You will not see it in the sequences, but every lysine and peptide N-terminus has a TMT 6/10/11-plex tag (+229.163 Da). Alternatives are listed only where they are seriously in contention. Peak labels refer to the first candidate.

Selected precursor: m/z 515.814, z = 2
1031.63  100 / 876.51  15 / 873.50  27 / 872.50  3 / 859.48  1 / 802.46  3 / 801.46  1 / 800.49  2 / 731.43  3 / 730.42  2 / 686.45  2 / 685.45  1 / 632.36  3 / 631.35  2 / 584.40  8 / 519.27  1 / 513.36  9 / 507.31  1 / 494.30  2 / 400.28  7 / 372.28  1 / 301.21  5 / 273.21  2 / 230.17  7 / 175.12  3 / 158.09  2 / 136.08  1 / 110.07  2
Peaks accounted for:
y1 +R	175.12
y6	631.35
y7 +V	730.42
b1 +A	301.21
b2 +V	400.28
b3 +L	513.36
b4 +A	584.40
b5 +T	685.45
y1-17	158.09
a1	273.21
a2	372.28
whole tag	230.17
Best match: AVLATNGR
Confidence in the match: firm
Other possibilities: none found
Elemental formula: C41[13C]4H80N13[15N]O13; Calculated mass: 1029.6134 Da; Share of listed intensity explained: 22%; Bond coverage: 6 of 7; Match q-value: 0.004; Taxon: Mus musculus; Observed mass: 1029.613 Da; Order taken from the database: N6-G7

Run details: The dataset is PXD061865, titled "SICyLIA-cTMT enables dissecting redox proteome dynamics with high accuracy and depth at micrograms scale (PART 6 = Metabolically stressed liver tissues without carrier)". Origin (species): Mus musculus. Conditions of this sample: strain: C57BL/6J background; material: liver; tmt channels: wild type and ob/ob mouse livers. enzyme=trypsin. Mass spectrometer: Orbitrap Fusion Lumos. Fragments with a clear isotope pattern were recalculated as singly charged ions.